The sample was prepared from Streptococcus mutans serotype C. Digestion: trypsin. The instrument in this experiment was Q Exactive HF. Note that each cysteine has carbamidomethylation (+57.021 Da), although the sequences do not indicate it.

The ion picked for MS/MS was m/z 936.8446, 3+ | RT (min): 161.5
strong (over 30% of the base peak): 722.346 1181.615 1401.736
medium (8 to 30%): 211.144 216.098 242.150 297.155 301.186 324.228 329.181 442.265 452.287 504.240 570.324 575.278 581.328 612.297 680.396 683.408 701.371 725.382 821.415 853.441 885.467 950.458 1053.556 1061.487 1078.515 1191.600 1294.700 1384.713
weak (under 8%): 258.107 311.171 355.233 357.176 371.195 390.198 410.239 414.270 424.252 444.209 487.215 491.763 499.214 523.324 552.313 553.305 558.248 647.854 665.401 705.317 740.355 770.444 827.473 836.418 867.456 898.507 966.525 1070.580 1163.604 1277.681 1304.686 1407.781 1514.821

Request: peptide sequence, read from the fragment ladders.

Precursor record: m/z 936.8446 | charge 3+ | neutral mass 2807.512 Da.

The y ions, taken from the C-terminus, build up from water plus a proton (19.018):
y? 390.198: +371.180 = residues left unassigned
y? 504.240: +114.042 = N
y? 575.278: +71.038 = A
y? 722.346: +147.068 = F
y? 821.415: +99.069 = V
y? 950.458: +129.043 = E
y? 1078.515: +128.057 = Q
y? 1191.600: +113.085 = L/I
y? 1304.686: +113.086 = L/I
y? 1401.736: +97.050 = P
y? 1514.821: +113.085 = L/I
Step from the final y ion to the whole peptide (MH+): 1293.70 = residues left unassigned

b fragments, read from the N-terminus, starting with one proton (1.007):
b? 216.098: +215.091 = a gap that could be N + T, or Q + S
b? 329.181: +113.083 = L/I
b? 442.265: +113.084 = L/I
b? 570.324: +128.059 = Q
b? 683.408: +113.084 = L/I
b? 770.444: +87.036 = S
b? 885.467: +115.023 = D
b? 1053.556: +168.089 = a gap that could be A + P
b? 1181.615: +128.059 = Q
b? 1294.700: +113.085 = L/I
b? 1407.781: +113.081 = L/I

Partial sequence: <gap 215.091>LLQLSD<gap 168.089>QLLPLLQEVFAN<gap 371.180>. Any L could be I.

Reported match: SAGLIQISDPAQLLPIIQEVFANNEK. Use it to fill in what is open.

215.091 Da is SAG, whose residues add up to 215.091.
168.089 Da is PA, whose residues add up to 168.090.
371.180 Da is NEK, whose residues add up to 371.180.
Peptide mass: 2807.507 Da (calculated).

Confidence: secure, 99%
Ions assigned:
ion	m/z
y3	390.198
y4	504.240
y5	575.278
y6	722.346
y7	821.415
y8	950.458
y9	1078.515
y10	1191.600
y11	1304.686
y12	1401.736
y12^2	701.371
y13	1514.821
b3	216.098
b4	329.181
b5	442.265
b6	570.324
b7	683.408
b8	770.444
b9	885.467
b11	1053.556
b12	1181.615
b13	1294.700
b14	1407.781
y4-NH3	487.215
y5-NH3	558.248
y6-NH3	705.317
y9-NH3	1061.487
y12-NH3	1384.713
b4-H2O	311.171
b5-H2O	424.252
b6-H2O	552.313
b7-H2O	665.401
b9-H2O	867.456
b12-H2O	1163.604
b13-NH3	1277.681
a4	301.186
a5	414.270
int. LP	211.144
int. IQ	242.150
int. QE	258.107
int. PAQ	297.155
int. LLP	324.228
int. LIQ	355.233
int. QEV	357.176
int. PAQL	410.239
int. QISD	444.209
int. QLLP	452.287
int. PAQLL	523.324
int. PIIQE	581.328
int. PIIQEV	680.396